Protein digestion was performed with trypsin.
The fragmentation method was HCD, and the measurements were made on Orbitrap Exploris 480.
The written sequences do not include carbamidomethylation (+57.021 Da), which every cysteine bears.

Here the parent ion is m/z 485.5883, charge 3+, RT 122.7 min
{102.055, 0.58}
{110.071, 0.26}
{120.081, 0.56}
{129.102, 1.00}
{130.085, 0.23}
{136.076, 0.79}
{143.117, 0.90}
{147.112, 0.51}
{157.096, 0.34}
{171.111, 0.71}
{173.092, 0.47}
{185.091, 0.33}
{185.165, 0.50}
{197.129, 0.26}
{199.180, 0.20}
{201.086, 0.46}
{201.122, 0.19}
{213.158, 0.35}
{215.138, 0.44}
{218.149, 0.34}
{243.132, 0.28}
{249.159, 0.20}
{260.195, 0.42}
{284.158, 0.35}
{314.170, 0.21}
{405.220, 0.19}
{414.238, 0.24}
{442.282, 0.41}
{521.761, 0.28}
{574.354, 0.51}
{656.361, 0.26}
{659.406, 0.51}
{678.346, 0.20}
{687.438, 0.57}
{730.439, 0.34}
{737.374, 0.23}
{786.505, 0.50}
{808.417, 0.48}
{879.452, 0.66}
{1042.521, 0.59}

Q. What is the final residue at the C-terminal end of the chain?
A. K = lysine.

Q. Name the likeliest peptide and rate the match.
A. VAELYAAFEKDAK [99%]

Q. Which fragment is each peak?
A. 102.055 [imm E], 120.081 [imm F], 129.102 [y_1-H2O], 130.085 [y_1-NH3], 136.076 [imm Y], 143.117 [a_2], 147.112 [y_1], 171.111 [b_2], 201.122 [y_2-NH3], 218.149 [y_2], 314.170 [int(AEL)], 521.761 [y_9 2+], 678.346 [y_12 2+], 737.374 [y_6], 808.417 [y_7], 879.452 [y_8], 1042.521 [y_9]
Probably co-isolated: SPVILQVSK (2+, m/z 485.80): 185.091 [b_2], 284.158 [b_3], 574.354 [y_5], 687.438 [y_6], 786.505 [y_7]